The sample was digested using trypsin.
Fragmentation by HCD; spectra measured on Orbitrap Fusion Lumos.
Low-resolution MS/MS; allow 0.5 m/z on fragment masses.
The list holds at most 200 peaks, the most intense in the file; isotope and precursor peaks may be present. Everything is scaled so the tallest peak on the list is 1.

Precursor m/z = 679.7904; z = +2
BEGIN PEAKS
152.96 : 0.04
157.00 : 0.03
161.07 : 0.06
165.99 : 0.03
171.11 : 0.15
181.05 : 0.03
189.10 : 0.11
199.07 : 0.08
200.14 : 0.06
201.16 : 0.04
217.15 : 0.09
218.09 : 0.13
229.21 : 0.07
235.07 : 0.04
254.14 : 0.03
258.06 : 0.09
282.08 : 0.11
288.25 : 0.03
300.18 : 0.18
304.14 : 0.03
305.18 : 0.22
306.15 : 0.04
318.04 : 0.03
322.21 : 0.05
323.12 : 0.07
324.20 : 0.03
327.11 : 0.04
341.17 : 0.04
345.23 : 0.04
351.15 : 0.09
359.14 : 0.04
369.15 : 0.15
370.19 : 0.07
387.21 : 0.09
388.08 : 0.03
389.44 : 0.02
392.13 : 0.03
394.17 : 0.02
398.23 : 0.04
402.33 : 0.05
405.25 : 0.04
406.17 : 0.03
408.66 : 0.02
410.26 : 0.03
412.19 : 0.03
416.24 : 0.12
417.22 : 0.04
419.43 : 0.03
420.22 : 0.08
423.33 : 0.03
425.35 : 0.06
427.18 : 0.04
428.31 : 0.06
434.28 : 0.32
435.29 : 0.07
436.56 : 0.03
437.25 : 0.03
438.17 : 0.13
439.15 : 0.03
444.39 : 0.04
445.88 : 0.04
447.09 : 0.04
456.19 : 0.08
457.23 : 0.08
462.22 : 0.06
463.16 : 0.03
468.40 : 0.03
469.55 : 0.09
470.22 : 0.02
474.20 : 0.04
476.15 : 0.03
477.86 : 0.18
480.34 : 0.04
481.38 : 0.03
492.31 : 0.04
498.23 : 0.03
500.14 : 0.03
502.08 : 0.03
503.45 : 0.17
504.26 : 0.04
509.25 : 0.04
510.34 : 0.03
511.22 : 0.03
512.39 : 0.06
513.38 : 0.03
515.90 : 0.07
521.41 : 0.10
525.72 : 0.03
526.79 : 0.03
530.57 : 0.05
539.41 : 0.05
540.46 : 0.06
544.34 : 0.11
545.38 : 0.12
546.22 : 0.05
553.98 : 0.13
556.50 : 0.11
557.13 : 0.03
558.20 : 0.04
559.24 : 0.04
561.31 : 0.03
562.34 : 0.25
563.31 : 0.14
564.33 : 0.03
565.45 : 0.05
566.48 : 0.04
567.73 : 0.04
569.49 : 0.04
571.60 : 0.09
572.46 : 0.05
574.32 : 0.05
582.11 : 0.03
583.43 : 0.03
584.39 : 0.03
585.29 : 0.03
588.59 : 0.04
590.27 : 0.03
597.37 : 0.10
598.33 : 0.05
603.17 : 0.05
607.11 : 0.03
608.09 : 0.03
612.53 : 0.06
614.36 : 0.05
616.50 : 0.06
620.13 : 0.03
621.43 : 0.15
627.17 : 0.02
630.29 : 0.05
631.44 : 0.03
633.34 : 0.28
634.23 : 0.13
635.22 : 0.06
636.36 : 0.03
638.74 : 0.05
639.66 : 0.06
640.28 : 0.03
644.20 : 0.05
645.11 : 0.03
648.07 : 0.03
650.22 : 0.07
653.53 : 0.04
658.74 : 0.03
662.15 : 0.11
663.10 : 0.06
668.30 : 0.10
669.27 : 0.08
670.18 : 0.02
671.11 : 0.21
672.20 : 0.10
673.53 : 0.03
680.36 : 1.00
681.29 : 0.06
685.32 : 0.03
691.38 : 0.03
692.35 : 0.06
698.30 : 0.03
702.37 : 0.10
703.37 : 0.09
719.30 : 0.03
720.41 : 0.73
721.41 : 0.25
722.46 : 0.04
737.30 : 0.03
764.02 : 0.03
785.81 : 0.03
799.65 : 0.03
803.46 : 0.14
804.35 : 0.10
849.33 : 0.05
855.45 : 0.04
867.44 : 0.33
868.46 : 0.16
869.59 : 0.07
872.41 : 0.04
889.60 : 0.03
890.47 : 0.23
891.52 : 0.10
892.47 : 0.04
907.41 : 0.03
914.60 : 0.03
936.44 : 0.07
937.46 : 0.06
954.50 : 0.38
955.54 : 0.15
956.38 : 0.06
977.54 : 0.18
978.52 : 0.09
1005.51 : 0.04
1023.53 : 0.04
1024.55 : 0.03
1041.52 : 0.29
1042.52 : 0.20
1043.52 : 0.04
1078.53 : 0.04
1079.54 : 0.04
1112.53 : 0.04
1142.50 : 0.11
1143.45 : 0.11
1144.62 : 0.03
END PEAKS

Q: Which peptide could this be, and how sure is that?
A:
* ESTSSM[Oxidation]SAQESAK	99%

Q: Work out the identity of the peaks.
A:
720.41	y7+
954.50	y9+
867.44	y8+
434.28	y4+
1041.52	y10+
633.34	y6+
562.34	y5+
721.41	y7+ isotope
305.18	y3+
671.11	prec-H2O++
1042.52	y10+ isotope
300.18	b3-H2O+
477.86	y9++
868.46	y8+ isotope
955.54	y9+ isotope
634.23	y6+ isotope
218.09	y2+
416.24	y4-H2O+
189.10	a2+
544.34	y5-H2O+
1142.50	y11+
521.41	y10++
702.37	y7-H2O+
217.15	b2+
387.21	b4-H2O+
199.07	b2-H2O+
936.44	y9-H2O+
435.29	y4+ isotope
1023.53	y10-H2O+
405.25	b4+
492.31	b5+
474.20	b5-H2O+
288.25	y3-NH3+
907.41	b9-H2O+
388.08	b4-H2O+ isotope

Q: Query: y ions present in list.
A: y2, y3, y4, y5, y6, y7, y8, y9, y10 and y11.